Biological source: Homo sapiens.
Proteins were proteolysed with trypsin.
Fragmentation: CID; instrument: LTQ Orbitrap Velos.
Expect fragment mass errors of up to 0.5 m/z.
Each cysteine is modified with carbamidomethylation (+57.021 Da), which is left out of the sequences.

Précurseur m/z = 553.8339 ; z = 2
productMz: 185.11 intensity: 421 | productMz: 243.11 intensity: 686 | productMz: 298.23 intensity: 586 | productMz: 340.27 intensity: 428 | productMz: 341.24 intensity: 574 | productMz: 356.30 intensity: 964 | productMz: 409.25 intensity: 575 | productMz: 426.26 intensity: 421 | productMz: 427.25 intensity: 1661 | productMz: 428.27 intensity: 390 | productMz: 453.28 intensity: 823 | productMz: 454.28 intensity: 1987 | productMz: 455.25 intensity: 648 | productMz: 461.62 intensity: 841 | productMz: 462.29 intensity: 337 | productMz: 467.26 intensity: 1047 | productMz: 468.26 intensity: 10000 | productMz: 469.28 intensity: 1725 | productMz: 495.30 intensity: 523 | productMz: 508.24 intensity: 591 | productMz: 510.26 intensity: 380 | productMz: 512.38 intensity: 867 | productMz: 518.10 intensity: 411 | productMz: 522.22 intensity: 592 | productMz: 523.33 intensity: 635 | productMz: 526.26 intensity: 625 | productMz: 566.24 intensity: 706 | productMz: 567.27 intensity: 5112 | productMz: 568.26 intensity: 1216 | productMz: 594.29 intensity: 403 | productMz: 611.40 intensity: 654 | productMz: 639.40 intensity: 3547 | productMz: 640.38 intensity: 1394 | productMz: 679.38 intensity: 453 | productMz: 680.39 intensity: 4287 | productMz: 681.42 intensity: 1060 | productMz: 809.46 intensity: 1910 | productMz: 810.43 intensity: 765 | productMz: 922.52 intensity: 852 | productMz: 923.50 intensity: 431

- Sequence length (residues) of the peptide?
  It contains 9 residues.

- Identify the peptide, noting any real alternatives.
  1) ALLELVPWR[Label:13C(6)15N(4)]	0.99

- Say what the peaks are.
  * 468.26 = y3
* 567.27 = y4
* 680.39 = y5
* 639.40 = b6
* 809.46 = y6
* 469.28 = y3 M+1
* 427.25 = b4
* 640.38 = b6 M+1
* 568.26 = y4 M+1
* 681.42 = y5 M+1
* 512.38 = a5
* 922.52 = y7 or b8
* 461.62 = y7^2
* 810.43 = y6 M+1
* 611.40 = a6
* 523.33 = b5-NH3
* 522.22 = b5-H2O
* 298.23 = b3
* 409.25 = b4-H2O
* 428.27 = b4 M+1

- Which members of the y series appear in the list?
  y3, y4, y5, y6 and y7.